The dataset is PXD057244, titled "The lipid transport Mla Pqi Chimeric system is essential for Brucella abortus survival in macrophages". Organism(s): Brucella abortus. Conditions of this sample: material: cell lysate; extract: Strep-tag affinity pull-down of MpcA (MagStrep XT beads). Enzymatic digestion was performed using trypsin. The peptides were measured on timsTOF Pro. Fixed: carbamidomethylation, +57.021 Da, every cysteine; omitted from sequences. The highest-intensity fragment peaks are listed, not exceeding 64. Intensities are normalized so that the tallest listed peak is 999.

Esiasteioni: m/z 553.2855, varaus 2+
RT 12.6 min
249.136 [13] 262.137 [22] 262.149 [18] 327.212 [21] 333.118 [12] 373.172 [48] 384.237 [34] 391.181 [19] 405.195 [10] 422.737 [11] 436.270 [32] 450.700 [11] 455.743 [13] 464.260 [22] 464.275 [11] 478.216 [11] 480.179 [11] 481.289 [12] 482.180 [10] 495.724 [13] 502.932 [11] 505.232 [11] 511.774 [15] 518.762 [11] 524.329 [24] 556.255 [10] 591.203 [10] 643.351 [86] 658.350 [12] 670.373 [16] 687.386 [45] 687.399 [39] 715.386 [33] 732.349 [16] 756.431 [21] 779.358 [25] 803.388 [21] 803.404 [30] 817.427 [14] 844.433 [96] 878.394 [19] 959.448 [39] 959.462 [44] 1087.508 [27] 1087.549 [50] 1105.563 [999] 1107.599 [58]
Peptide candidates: {"RGIGPAYEDK": "secure, 99%"}
Mods: none; Monoisotopic mass: 1104.5564 Da; Source protein: Adenylosuccinate synthetase (purA, P0C115); Position in protein: 131-140; Protein's organism: Brucella abortus; Measured neutral mass: 1104.556 Da
Fragment annotation:
249.136 [13] [?] 262.137 [22] [y2] 262.149 [18] [?] 327.212 [21] [b3] 333.118 [12] [?] 373.172 [48] [y3-18] 384.237 [34] [b4] 391.181 [19] [y3] 405.195 [10] [?] 422.737 [11] [?] 436.270 [32] [?] 450.700 [11] [?] 455.743 [13] [?] 464.260 [22] [b5-17] 464.275 [11] [?] 478.216 [11] [?] 480.179 [11] [?] 481.289 [12] [b5] 482.180 [10] [?] 495.724 [13] [?] 502.932 [11] [?] 505.232 [11] [?] 511.774 [15] [?] 518.762 [11] [?] 524.329 [24] [?] 556.255 [10] [?] 591.203 [10] [?] 643.351 [86] [?] 658.350 [12] [?] 670.373 [16] [?] 687.386 [45] [?] 687.399 [39] [a7] 715.386 [33] [b7] 732.349 [16] [?] 756.431 [21] [?] 779.358 [25] [y7] 803.388 [21] [?] 803.404 [30] [?] 817.427 [14] [?] 844.433 [96] [b8] 878.394 [19] [?] 959.448 [39] [?] 959.462 [44] [b9] 1087.508 [27] [?] 1087.549 [50] [?] 1105.563 [999] [prec] 1107.599 [58] [?]